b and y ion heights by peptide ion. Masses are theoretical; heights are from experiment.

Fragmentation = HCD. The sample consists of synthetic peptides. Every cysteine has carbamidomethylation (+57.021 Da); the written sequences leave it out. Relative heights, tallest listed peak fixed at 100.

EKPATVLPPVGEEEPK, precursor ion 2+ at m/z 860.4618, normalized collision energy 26
244.166 10 = y2
258.145 4 = b2
426.235 4 = b4
491.248 2 = y9++
527.282 4 = b5
626.351 8 = b6
688.315 2 = y6
731.893 33 = y14++
739.435 20 = b7
795.940 4 = y15++
884.436 4 = y8
981.489 100 = y9
1094.573 27 = y10
1193.641 8 = y11
1294.689 6 = y12
1462.779 12 = y14
1476.758 2 = b14

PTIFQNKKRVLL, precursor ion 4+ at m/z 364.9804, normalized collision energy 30
132.102 43 = y1
199.108 56 = b2
245.186 8 = y2
312.192 31 = b3
371.889 9 = b9+++
378.776 8 = y6++
382.577 3 = y9+++
404.912 9 = b10+++
435.798 25 = y7++
442.607 9 = b11+++
459.260 9 = b4
499.827 15 = y8++
500.355 15 = y4
557.330 6 = b9++
573.361 100 = y9++
606.864 4 = b10++
628.450 31 = y5
629.903 12 = y10++
756.545 8 = y6
870.588 16 = y7

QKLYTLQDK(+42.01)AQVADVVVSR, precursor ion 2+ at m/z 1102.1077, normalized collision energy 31
175.119 41 = y1
257.161 17 = b2
262.151 19 = y2
361.219 19 = y3
370.245 77 = b3
460.288 20 = y4
559.356 93 = y5
674.383 27 = y6
745.420 74 = y7
844.489 54 = y8
972.547 72 = y9
1043.584 85 = y10
1213.690 100 = y11
1328.717 88 = y12
1456.775 88 = y13
1569.859 57 = y14
1670.907 82 = y15
1833.970 43 = y16

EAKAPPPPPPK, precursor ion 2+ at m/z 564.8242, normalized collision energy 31
201.087 2 = b2
244.166 11 = y2
297.666 9 = b6++
329.182 12 = b3
341.218 33 = y3
346.192 16 = b7++
365.218 20 = y7++
394.719 5 = b8++
400.219 59 = b4
438.271 28 = y4
464.784 10 = y9++
497.272 3 = b5
500.303 3 = y10++
535.324 76 = y5
594.325 3 = b6
632.377 35 = y6
691.377 2 = b7
729.429 100 = y7
788.430 4 = b8
800.466 29 = y8
928.561 2 = y9

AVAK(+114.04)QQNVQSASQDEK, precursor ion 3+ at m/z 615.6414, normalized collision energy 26
171.113 40 = b2
242.150 5 = b3
276.155 5 = y2
391.182 4 = y3
427.728 9 = b7++
446.704 6 = y8++
477.262 18 = b8++
484.288 8 = b4
496.238 4 = y9++
541.291 7 = b9++
606.273 25 = y5
677.310 20 = y6
681.318 8 = y12++
740.405 7 = b6
764.342 73 = y7
785.384 4 = b14++
802.387 23 = y13++
837.906 100 = y14++
854.448 17 = b7
892.401 56 = y8
953.516 10 = b8
991.469 10 = y9
1105.512 6 = y10

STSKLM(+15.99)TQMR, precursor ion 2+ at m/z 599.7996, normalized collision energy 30
175.119 22 = y1
189.087 17 = b2
306.159 8 = y2
404.214 14 = b4
434.218 11 = y3
462.244 39 = y7++
505.760 100 = y8++
517.298 25 = b5
535.266 33 = y4
556.284 25 = y9++
664.333 3 = b6
682.301 64 = y5
795.385 92 = y6
923.480 11 = y7
1010.512 31 = y8

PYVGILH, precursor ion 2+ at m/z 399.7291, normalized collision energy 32
156.077 100 = y1
261.123 25 = b2
269.161 44 = y2
360.192 3 = b3
382.245 3 = y3
417.213 9 = b4
439.266 24 = y4
530.297 2 = b5
538.335 21 = y5
701.398 10 = y6

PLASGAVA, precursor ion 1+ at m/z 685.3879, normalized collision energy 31
189.123 8 = y2
211.144 47 = b2
282.181 57 = b3
369.213 25 = b4
426.235 26 = b5
497.272 100 = b6
596.340 38 = b7